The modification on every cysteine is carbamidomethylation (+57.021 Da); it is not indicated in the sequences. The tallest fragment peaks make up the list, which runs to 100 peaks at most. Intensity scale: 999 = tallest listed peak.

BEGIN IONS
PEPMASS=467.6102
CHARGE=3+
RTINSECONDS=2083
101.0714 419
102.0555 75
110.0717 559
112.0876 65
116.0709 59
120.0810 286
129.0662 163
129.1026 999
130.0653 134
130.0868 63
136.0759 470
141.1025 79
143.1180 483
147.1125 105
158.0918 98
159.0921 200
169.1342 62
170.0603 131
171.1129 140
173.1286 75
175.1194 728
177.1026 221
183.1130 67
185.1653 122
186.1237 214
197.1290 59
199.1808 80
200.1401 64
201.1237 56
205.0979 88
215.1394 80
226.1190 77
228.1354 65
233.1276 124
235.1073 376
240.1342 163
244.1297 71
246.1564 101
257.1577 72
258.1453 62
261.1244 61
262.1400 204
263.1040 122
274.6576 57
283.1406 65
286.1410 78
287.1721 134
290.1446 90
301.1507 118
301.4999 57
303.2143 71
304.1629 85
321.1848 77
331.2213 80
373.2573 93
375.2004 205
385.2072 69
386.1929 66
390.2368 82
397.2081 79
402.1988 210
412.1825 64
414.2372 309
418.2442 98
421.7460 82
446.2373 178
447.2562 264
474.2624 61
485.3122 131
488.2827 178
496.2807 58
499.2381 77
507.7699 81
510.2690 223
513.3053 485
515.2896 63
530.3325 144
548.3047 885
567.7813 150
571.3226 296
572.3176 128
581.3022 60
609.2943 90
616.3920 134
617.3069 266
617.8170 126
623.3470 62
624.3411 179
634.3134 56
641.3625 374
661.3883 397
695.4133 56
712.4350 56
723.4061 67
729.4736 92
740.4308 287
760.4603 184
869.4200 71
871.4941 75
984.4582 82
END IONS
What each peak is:
147.1125: y(1)
262.1400: y(2)
390.2368: y(3)
447.2562: y(4)
548.3047: y(5)
274.6576: y(5)++
661.3883: y(6)
760.4603: y(7)
186.1237: b(2)
301.1507: b(3)
414.2372: b(4)
513.3053: b(5)
257.1577: b(5)++
641.3625: b(6)
321.1848: b(6)++
740.4308: b(7)
129.1026: y(1)-H2O
130.0868: y(1)-NH3
244.1297: y(2)-H2O
871.4941: y(8)-NH3
283.1406: b(3)-H2O
397.2081: b(4)-NH3
496.2807: b(5)-NH3
623.3470: b(6)-H2O
624.3411: b(6)-NH3
723.4061: b(7)-NH3
485.3122: a(5)
712.4350: a(7)
286.1410: int GDL
287.1721: int TGK
385.2072: int GDLV
402.1988: int TGKD
101.0714: immonium Q
Rank 1: KGDLVQVITGKDK
How sure: high, 99%
Molecular formula: C61H109N17O20
Monoisotopic mass: 1399.8035 Da
Intensity explained: 42%
Source protein: Large ribosomal subunit protein uL24 (rplX, A0ABY6IDG6)
Measured neutral mass: 1399.809 Da

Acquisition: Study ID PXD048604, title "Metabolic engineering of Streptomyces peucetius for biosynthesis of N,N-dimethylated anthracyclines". The origin of the sample is Streptomyces peucetius subsp. caesius. For digestion, trypsin was used. Fragmentation by HCD; spectra measured on Q Exactive HF.